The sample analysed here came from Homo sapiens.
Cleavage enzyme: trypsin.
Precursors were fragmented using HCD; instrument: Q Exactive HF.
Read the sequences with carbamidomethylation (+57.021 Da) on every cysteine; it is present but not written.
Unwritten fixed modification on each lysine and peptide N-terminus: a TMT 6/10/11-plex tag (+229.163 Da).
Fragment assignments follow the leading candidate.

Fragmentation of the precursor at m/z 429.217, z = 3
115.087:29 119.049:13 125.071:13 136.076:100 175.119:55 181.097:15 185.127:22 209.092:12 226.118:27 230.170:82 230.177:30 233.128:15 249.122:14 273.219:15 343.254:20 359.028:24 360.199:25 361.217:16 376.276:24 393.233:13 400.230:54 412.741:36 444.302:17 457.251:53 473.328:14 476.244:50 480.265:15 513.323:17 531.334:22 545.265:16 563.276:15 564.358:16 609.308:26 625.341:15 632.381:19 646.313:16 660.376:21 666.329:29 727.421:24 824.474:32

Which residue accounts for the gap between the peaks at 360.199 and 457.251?
The distance between the peaks is 97.052, which fits the residue mass of proline (P), 97.053.

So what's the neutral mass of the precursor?
Subtract 1.00728 from the m/z and multiply the result by 3: 1284.629 Da.

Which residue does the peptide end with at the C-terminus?
Arginine, R.

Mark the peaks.
136.076 is imm(Y), 175.119 is y1, 230.170 is cleaved tag, 360.199 is y3, 393.233 is b1, 457.251 is y4, 480.265 is b2, 609.308 is b3, 666.329 is b4

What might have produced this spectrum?
YSEGYPGQR (prob. 99%)

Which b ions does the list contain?
b1, b2, b3 and b4.